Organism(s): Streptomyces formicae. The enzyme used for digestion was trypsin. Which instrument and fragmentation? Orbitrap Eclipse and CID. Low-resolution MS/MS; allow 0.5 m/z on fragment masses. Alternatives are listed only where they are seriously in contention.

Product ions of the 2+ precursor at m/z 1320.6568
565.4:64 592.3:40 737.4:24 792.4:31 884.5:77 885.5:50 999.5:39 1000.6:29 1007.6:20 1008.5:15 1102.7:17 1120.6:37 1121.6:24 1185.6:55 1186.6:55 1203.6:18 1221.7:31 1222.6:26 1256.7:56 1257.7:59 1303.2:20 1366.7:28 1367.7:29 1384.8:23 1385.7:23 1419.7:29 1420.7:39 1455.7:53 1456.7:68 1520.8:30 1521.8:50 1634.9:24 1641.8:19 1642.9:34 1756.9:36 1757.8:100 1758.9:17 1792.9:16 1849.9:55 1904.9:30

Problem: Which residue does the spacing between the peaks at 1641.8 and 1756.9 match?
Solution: Delta = 115.1; match: aspartate (D) (residue mass 115.0).

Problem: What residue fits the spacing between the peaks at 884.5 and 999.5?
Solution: The difference is 115.0, which corresponds to aspartate (D), residue mass 115.0.

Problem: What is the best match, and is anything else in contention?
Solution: (tmtpro)-ATDAEGGTLTYAWDFGDGGK(tmtpro)
Match probability: 99%

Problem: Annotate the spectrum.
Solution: 565.4 = y3; 592.3 = b3; 737.4 = y5; 792.4 = b5; 884.5 = y6; 885.5 = y6+i; 999.5 = y7; 1000.6 = y7+i; 1007.6 = b8; 1008.5 = b8+i; 1102.7 = b9-H2O; 1120.6 = b9; 1121.6 = b9+i; 1185.6 = y8; 1203.6 = b10-H2O; 1221.7 = b10; 1222.6 = b10+i; 1256.7 = y9; 1366.7 = b11-H2O; 1367.7 = b11-NH3; 1384.8 = b11; 1385.7 = b11+i; 1419.7 = y10; 1455.7 = b12; 1520.8 = y11; 1641.8 = b13; 1756.9 = b14